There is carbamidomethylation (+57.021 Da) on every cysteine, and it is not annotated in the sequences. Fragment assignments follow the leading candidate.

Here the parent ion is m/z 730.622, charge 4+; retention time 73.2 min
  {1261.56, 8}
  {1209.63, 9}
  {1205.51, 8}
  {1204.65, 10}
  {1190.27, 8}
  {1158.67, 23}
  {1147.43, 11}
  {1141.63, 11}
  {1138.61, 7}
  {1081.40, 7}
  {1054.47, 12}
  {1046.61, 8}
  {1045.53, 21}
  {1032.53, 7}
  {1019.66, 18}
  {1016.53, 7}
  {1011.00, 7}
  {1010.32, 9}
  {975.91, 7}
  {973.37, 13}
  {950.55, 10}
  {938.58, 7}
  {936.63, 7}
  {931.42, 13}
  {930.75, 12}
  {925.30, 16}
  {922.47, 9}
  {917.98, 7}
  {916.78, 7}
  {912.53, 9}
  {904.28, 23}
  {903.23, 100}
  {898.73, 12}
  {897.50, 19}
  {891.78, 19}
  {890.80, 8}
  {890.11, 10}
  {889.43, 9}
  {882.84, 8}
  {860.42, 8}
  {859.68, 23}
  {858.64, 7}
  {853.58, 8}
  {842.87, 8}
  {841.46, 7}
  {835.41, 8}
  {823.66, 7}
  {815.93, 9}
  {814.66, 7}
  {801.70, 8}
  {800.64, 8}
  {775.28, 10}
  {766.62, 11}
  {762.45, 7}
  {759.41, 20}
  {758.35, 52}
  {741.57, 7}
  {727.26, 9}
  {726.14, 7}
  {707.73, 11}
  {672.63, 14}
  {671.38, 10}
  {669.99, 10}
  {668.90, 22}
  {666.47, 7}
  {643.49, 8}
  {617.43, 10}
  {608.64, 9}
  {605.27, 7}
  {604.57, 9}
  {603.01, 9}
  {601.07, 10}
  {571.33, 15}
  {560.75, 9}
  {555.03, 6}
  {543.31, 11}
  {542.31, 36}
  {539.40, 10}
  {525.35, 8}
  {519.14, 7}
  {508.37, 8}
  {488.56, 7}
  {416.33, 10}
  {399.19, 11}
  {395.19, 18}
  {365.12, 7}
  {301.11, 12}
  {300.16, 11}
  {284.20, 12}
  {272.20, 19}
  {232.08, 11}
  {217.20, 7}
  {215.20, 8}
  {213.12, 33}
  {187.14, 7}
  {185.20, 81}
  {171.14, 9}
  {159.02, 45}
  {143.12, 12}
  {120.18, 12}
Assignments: 232.08 (y2 +GR), 395.19 (y3 +Y), 542.31 (y4 +F), 671.38 (y5 +E), 758.35 (y6 +S), 1045.53 (y9 +DAT), 1158.67 (y10 +I), 917.98 (y16++), 1054.47 (y19++ +ATT), 1147.43 (y21++ +NA), 903.23 (y24+++ +WLD), 213.12 (b2 +LV), 399.19 (b3 +W), 741.57 (b6 +LDN), 215.20 (y2-NH3), 185.20 (a2), 1204.65 (y22++ or b11-H2O), 120.18 (imm F), 159.02 (imm W), 543.31 (y4 isotope), 759.41 (y6 isotope), 1046.61 (y9 isotope)
Possible identities:
1. LVWLDNAATTHKPQSVIDATSEFYGR: 0.99
Chemical formula: C131H199N35O41
Cleavages seen: 13 of 25
Observed mass: 2918.459 Da
Residues whose order the peaks leave open: L1-V2, L4-D5, A8-T10, H11-V16, D18-T20, G25-R26

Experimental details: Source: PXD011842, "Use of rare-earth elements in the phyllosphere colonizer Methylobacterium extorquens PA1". Derived from Methylorubrum extorquens PA1. The peptides result from digestion with trypsin. Fragment spectra were generated by HCD and measured on Orbitrap Fusion. The fragment scans are low resolution (about ±0.5 m/z).